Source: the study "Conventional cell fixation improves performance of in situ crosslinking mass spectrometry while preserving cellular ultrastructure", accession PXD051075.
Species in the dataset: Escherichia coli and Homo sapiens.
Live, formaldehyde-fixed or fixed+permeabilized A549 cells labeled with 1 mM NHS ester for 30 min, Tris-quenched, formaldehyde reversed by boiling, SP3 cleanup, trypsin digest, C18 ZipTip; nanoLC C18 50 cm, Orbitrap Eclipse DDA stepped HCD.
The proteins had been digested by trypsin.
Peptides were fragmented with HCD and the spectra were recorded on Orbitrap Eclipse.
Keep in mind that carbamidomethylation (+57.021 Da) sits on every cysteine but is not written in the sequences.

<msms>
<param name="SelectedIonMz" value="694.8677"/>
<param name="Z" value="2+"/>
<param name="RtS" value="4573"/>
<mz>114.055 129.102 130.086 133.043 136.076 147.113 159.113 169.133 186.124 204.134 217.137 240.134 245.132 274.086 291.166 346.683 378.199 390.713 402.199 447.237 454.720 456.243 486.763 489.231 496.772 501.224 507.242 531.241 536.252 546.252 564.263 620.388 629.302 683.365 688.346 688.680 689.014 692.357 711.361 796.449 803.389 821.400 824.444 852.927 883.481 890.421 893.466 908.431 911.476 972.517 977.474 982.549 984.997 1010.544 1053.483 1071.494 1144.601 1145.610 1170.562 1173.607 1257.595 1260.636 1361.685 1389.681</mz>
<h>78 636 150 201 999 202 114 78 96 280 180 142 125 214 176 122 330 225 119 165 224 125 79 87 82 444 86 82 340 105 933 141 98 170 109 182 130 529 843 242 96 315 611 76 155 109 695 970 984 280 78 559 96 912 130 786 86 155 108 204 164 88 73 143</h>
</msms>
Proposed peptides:
1. IMATPEQVGK(+56.03)MK	40%
2. something else	60%
Precursor neutral mass: 1387.721 Da
Annotation: 129.102: y1-H2O | 130.086: y1-NH3 | 147.113: y1 | 217.137: a2 | 245.132: b2 | 486.763: y8++ | 972.517: y8 | 1144.601: y10